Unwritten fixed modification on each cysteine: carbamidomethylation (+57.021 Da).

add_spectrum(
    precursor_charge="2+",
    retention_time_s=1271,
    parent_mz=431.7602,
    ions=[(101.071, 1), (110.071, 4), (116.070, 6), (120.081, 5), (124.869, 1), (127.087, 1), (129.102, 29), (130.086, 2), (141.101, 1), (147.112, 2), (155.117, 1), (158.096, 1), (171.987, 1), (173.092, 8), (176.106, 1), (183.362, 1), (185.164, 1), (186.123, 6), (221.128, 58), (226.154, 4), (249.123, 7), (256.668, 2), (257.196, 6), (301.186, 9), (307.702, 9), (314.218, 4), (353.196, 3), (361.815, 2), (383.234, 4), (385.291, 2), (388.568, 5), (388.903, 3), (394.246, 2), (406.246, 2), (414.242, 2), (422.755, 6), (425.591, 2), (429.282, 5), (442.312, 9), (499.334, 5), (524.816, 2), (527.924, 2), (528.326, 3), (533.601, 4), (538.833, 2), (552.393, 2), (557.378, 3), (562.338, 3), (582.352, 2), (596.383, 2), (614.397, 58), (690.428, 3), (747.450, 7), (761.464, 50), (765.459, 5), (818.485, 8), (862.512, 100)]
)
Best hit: TFGKKKGP
Confidence in the match: very high
Other possibilities: none close
PTMs: none
Chemical formula: C40H67N11O10
Monoisotopic mass: 861.5072 Da
Share of listed intensity explained: 76%
Backbone bonds with an ion: 7 of 7
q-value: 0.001
From protein: Ubiquitin-like FUBI-ribosomal protein eS30 fusion protein (FAU, P62861)
Position in protein: 122-129
Protein's organism: Homo sapiens
Precursor neutral mass: 861.506 Da
Explained peaks:
- parent, 862.512
- a2, 221.128
- y6, 614.397
- y7, 761.464
- y6^2, 307.702
- internal GKKK, 442.312
- y3, 301.186
- y2, 173.092
- b2, 249.123
- b7, 747.450
- internal GK, 186.123
- internal KK, 257.196
- y1, 116.070
- parent-18^2, 422.755
- y4, 429.282
- imm(F), 120.081
- internal GKK, 314.218
- b6, 690.428
- b5, 562.338
- y5, 557.378
- internal KKK, 385.291

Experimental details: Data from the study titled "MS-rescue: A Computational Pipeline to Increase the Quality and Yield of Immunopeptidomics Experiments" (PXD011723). The specimen is from Homo sapiens. Experimental condition: strain: Jurkat; material: cells; health: T-cell acute lymphoblastic leukemia; treatment: lysis with Triton X-100; dose: 0.113% (w/v); detergent concentration: high relative to critical micelle concentration; extract: HLA class I immunoprecipitation (W6/32); fraction: pooled odd fractions. A protease was not used on the sample before the peptides were measured. Tandem mass spectra were obtained on Orbitrap Fusion Lumos.